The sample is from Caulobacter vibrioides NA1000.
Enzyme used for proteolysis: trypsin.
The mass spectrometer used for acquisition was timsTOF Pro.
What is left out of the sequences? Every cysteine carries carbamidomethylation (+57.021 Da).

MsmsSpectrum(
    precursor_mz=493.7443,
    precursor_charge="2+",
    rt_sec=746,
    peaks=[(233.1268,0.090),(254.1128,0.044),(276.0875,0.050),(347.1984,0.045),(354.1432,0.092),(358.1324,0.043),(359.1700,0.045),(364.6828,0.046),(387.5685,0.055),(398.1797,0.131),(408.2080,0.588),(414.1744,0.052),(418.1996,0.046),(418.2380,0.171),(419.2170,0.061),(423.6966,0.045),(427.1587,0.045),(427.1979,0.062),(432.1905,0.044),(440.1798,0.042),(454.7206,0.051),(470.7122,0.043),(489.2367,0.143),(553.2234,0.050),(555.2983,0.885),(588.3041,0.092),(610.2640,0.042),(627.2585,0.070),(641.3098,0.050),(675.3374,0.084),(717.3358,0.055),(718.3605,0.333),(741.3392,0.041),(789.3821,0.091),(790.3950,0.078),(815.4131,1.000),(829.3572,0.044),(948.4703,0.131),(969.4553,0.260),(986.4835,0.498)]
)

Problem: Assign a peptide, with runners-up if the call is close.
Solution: GNPYHATAR (0.99)

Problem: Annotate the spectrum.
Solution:
  347.1984 y3
  398.1797 b8-NH3++
  408.2080 y7++
  414.1744 b4-H2O
  418.2380 y4
  432.1905 b4
  555.2983 y5
  718.3605 y6
  741.3392 b7
  815.4131 y7
  986.4835 precursor

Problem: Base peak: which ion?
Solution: The signal at m/z 815.4131 is annotated y7: the last 7 residues (PYHATAR), charge 1+.

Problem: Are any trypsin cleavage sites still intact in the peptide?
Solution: None were missed.